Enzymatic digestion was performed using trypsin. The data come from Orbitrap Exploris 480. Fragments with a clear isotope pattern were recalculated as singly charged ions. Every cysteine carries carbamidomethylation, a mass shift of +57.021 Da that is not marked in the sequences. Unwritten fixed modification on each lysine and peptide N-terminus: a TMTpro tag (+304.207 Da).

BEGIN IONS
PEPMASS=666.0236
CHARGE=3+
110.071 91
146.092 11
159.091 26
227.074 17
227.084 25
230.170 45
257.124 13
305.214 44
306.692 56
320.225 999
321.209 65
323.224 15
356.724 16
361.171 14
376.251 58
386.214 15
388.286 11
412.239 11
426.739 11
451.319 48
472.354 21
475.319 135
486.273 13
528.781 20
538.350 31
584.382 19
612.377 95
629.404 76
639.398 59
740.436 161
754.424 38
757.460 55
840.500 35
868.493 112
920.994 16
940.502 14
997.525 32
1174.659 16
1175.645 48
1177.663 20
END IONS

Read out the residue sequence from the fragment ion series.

The precursor ion at m/z 666.0236 carries charge 3+, so its neutral mass is 1995.049 Da.

y ions read from the C-terminal end; the starting point is water plus a proton (19.018):
y1 451.319: +432.301 = K(+304.21)
y2 538.350: +87.031 = S
y3 639.398: +101.048 = T
y4 754.424: +115.026 = D
y5 940.502: +186.078 = W
y6 997.525: +57.023 = G
Whole peptide (MH+) minus the last y ion: 998.53 = unidentified residues

b series, read from the N-terminus, starting from a proton (1.007):
b1 376.251: +375.244 = A with the terminal +304.21
b2 475.319: +99.068 = V
b3 612.377: +137.058 = H
b4 740.436: +128.059 = Q
b5 868.493: +128.057 = Q

From b 868.493, y 997.525 and the neutral mass: 131.05 = M

The peptide assignment is AVHQQMGWDTSK, for which the calculated mass is 1995.049 Da.

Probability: 0.99
Assignments:
740.44: b4
475.32: b2
868.49: b5
612.38: b3
110.07: Imm-H
639.40: y3
376.25: b1
306.69: b3²⁺
451.32: y1
305.21: whole tag
754.42: y4
840.50: a5
997.53: y6
538.35: y2
159.09: Imm-W
528.78: b7²⁺
584.38: a3
940.50: y5